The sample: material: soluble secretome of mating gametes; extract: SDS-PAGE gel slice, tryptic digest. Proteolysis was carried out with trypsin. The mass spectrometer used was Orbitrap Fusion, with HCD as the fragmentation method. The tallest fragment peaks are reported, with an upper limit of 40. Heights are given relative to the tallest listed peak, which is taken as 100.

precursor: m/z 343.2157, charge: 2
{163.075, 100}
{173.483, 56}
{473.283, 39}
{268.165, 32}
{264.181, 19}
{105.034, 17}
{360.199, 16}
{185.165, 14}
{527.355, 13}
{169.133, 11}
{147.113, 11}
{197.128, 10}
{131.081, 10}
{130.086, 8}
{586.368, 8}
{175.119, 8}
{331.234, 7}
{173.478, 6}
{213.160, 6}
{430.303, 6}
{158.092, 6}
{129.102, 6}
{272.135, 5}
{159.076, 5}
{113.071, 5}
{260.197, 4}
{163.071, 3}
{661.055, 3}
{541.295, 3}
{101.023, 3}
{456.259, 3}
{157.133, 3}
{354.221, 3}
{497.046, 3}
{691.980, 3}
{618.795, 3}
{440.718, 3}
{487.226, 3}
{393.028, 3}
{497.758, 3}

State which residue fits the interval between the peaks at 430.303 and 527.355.
The residue matching the gap of 97.052 is proline (P), residue mass 97.053.

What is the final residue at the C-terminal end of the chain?
Lysine [K].

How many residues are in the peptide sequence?
Its length is 7 residues.

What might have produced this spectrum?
{"GTPVAIK": "99%"}

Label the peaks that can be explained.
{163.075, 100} n/a
{173.483, 56} n/a
{473.283, 39} n/a
{268.165, 32} n/a
{264.181, 19} y5^2+
{105.034, 17} n/a
{360.199, 16} n/a
{185.165, 14} n/a
{527.355, 13} y5
{169.133, 11} n/a
{147.113, 11} y1
{197.128, 10} n/a
{131.081, 10} a2
{130.086, 8} y1-NH3
{586.368, 8} n/a
{175.119, 8} n/a
{331.234, 7} y3
{173.478, 6} n/a
{213.160, 6} n/a
{430.303, 6} y4
{158.092, 6} n/a
{129.102, 6} y1-H2O
{272.135, 5} n/a
{159.076, 5} b2
{113.071, 5} n/a
{260.197, 4} y2
{163.071, 3} n/a
{661.055, 3} n/a
{541.295, 3} n/a
{101.023, 3} n/a
{456.259, 3} n/a
{157.133, 3} n/a
{354.221, 3} n/a
{497.046, 3} n/a
{691.980, 3} n/a
{618.795, 3} n/a
{440.718, 3} n/a
{487.226, 3} n/a
{393.028, 3} n/a
{497.758, 3} n/a